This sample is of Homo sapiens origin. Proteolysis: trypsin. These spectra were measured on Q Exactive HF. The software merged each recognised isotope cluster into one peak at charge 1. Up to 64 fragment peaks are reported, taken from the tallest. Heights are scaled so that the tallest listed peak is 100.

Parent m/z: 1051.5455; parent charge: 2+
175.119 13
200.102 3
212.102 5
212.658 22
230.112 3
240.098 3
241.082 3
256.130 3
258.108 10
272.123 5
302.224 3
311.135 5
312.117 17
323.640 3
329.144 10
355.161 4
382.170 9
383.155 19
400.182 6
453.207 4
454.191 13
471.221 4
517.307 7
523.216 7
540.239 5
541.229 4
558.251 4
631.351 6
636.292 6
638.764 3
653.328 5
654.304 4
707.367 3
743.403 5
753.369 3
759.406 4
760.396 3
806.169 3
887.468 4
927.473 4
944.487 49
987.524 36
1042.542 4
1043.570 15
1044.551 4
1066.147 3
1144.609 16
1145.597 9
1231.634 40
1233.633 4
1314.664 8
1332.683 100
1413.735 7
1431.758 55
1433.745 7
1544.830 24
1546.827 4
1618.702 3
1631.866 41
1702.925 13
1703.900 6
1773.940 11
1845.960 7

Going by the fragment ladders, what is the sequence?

The precursor ion at m/z 1051.5455 carries charge 2+, so its neutral mass is 2101.076 Da.

y-ion ladder, read starting at the C-terminus, from H2O plus a proton (19.018):
y1 175.119: +156.101 = R
y(n) 517.307: +342.188 = a gap that may be R + W (this step gives no order)
y(n) 631.351: +114.044 = N
y(n) 759.406: +128.055 = Q
y(n) 887.468: +128.062 = Q
y(n) 944.487: +57.019 = G
y(n) 1043.570: +99.083 = V
y(n) 1144.609: +101.039 = T
y(n) 1231.634: +87.025 = S
y(n) 1332.683: +101.049 = T
y(n) 1431.758: +99.075 = V
y(n) 1544.830: +113.072 = L/I
y(n) 1631.866: +87.036 = S
y(n) 1773.940: +142.074 = a mass that would fit A + A
Gap between the last y ion and the whole peptide (MH+): 328.14 = a gap of unknown composition

b ions in order from the N-terminus, measured from a proton (1.007):
b2 258.108: +257.101 = a gap that may be A + W, or E + Q (this step gives no order)
b3 329.144: +71.036 = A
b4 400.182: +71.038 = A
b5 471.221: +71.039 = A
b6 558.251: +87.030 = S

That gives <257.101>AAASLVTSTVGQQN<342.188>R; these steps do not settle the rest. Leu and Ile weigh the same, so both are written L.

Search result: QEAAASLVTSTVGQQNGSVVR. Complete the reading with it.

257.101: QE, 257.101 by calculation
342.188: GSVV, 342.190 by calculation
Calculated mass 2101.076 Da; observed 2101.076 Da.

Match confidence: almost certain, 99%
Interpreted peaks: 175.119 [y1], 230.112 [a2], 240.098 [b2-H2O], 241.082 [b2-NH3], 258.108 [b2], 272.123 [EAA internal], 311.135 [b3-H2O], 312.117 [b3-NH3], 329.144 [b3], 382.170 [b4-H2O], 383.155 [b4-NH3], 400.182 [b4], 453.207 [b5-H2O], 454.191 [b5-NH3], 471.221 [b5], 517.307 [y5], 540.239 [b6-H2O], 541.229 [b6-NH3], 558.251 [b6], 631.351 [y6], 653.328 [b7-H2O], 654.304 [b7-NH3], 707.367 [y14-H2O++], 753.369 [b8-NH3], 759.406 [y7], 887.468 [y8], 927.473 [y9-NH3], 944.487 [y9], 987.524 [y20++], 1042.542 [precursor-H2O++], 1043.570 [y10], 1144.609 [y11], 1231.634 [y12], 1314.664 [y13-H2O], 1332.683 [y13], 1413.735 [y14-H2O], 1431.758 [y14], 1544.830 [y15], 1631.866 [y16], 1702.925 [y17], 1773.940 [y18]